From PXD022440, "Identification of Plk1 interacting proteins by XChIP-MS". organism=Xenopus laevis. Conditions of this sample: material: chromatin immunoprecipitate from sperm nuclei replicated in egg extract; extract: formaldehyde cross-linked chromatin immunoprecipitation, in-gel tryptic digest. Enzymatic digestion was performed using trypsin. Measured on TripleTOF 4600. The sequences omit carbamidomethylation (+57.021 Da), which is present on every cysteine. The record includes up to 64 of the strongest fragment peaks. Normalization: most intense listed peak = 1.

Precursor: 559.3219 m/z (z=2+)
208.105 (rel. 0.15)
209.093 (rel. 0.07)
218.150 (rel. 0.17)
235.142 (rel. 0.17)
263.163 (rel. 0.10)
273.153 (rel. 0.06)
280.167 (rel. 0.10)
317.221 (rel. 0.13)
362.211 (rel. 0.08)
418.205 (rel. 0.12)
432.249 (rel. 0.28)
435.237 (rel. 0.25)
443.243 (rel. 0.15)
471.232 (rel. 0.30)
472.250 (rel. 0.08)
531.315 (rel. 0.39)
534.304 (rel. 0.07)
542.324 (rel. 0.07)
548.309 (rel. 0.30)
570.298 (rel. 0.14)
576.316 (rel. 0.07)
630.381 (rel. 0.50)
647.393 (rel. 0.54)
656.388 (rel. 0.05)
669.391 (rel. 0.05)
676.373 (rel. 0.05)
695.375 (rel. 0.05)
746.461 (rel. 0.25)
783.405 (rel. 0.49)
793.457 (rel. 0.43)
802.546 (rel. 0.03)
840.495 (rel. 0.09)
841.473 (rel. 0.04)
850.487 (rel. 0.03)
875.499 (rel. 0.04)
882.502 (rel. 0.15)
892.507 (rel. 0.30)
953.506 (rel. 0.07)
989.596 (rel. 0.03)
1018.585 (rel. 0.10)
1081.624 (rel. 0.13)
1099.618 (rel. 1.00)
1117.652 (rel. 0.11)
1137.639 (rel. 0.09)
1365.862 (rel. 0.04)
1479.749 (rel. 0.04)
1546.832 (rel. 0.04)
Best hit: QPVYVVDVAK (confidence 99%)
Monoisotopic mass: 1116.6179 Da
Bonds covered: 7 of 9
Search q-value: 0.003
Precursor neutral mass: 1116.629 Da
Peak assignments:
- y2, 218.150
- y3, 317.221
- y4, 432.249
- y5, 531.315
- y6, 630.381
- y7, 793.457
- y8, 892.507
- y8-NH3, 875.499
- b2-H2O, 208.105
- b2-NH3, 209.093
- b4-NH3, 471.232
- b5-NH3, 570.298
- b7-H2O, 783.405
- b9-H2O, 953.506
- VYV internal, 362.211